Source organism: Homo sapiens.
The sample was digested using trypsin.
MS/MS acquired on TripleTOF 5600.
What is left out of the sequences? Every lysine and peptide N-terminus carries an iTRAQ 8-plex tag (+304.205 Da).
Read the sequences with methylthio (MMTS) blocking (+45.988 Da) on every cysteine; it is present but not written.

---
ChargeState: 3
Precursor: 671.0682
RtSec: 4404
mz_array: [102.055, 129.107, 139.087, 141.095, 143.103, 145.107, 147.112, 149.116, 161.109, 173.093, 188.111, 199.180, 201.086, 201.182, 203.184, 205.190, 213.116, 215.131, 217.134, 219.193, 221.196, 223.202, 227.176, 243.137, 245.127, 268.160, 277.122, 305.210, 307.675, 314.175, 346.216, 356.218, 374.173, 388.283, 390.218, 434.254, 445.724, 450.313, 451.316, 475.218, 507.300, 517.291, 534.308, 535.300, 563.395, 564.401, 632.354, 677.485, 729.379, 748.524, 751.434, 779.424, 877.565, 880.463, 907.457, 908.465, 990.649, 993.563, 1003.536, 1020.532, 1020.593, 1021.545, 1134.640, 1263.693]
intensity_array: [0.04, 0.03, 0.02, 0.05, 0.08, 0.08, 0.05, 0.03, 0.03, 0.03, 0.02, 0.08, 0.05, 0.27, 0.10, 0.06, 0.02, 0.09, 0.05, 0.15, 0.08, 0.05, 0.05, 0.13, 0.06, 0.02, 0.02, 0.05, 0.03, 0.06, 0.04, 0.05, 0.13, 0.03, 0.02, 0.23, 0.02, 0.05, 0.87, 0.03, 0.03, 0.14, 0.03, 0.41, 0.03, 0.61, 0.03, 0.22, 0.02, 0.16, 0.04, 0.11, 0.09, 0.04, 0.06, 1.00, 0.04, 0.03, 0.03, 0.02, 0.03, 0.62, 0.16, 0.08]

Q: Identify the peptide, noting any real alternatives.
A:
1. ETPFELIEALLK: high

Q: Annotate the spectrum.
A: 102.055 imm. E; 173.093 internal EA-CO; 199.180 internal LI-CO; 201.086 internal EA; 217.134 internal PF-CO; 227.176 internal LI; 245.127 internal PF; 305.210 whole tag; 356.218 internal ELI; 374.173 internal PFE; 434.254 b1; 451.316 y1; 475.218 internal TPFE; 507.300 a2; 517.291 b2-H2O; 535.300 b2; 564.401 y2; 632.354 b3; 677.485 y3; 729.379 internal PFELIE; 748.524 y4; 779.424 b4; 877.565 y5; 908.465 b5; 990.649 y6; 1003.536 b6-H2O; 1021.545 b6; 1134.640 b7

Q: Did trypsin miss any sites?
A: None present.

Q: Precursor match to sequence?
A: Error -1.7 ppm vs. calculated m/z 671.0694.